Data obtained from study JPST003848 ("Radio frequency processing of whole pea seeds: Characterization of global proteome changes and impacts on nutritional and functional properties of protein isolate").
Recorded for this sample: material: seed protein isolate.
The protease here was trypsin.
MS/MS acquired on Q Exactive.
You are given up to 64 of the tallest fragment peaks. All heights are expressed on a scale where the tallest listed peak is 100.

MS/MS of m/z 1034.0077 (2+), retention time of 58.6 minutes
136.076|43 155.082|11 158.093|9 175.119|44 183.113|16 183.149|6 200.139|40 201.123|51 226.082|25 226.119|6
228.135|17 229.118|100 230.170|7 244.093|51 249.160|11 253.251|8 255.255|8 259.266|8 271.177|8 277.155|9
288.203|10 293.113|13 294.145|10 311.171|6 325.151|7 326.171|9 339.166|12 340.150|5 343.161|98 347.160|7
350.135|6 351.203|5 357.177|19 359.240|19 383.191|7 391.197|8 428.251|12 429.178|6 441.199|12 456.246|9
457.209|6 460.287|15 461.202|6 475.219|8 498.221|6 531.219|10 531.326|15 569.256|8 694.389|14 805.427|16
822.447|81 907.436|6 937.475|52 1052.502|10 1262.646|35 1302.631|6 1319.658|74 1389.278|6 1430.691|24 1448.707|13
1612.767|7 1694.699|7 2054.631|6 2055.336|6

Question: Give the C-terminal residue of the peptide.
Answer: Residue: arginine (R).

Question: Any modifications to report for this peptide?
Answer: No, none.

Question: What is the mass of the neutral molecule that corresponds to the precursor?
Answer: Evaluating 2 × (m/z − 1.00728) gives 2066.001 Da.

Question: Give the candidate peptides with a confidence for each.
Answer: VENLYEGPLDDQYATAIR - firm, 99%

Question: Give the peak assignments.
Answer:
m/z 175.119: y1+
m/z 288.203: y2+
m/z 359.240: y3+
m/z 460.287: y4+
m/z 531.326: y5+
m/z 694.389: y6+
m/z 822.447: y7+
m/z 937.475: y8+
m/z 1052.502: y9+
m/z 1262.646: y11+
m/z 1319.658: y12+
m/z 1448.707: y13+
m/z 229.118: b2+
m/z 343.161: b3+
m/z 456.246: b4+
m/z 158.093: y1-NH3+
m/z 271.177: y2-NH3+
m/z 805.427: y7-NH3+
m/z 1302.631: y12-NH3+
m/z 1430.691: y13-H2O+
m/z 325.151: b3-H2O+
m/z 201.123: a2+
m/z 428.251: a4+
m/z 155.082: GP internal
m/z 200.139: NL-CO internal
m/z 226.082: EN-H2O internal
m/z 228.135: NL internal
m/z 244.093: EN internal
m/z 249.160: LY-CO internal
m/z 277.155: LY internal
m/z 293.113: YE internal
m/z 326.171: PLD internal
m/z 339.166: ENL-H2O internal
m/z 350.135: YEG internal
m/z 357.177: ENL internal
m/z 383.191: GPLD internal
m/z 391.197: NLY internal
m/z 441.199: PLDD internal
m/z 569.256: PLDDQ internal
m/z 136.076: immonium Y

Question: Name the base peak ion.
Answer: The m/z 229.118 peak is b2+, meaning the first 2 residues (VE), charge 1+.

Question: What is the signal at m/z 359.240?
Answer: Identity of m/z 359.240: y3+ - the last 3 residues (AIR), charge 1+.

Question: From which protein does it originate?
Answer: Pre-tRNA nuclear export protein (KIW84_010203, A0A9D5BB72, Pisum sativum), residues 410 to 427 (not unique: other genes encoding it, 1).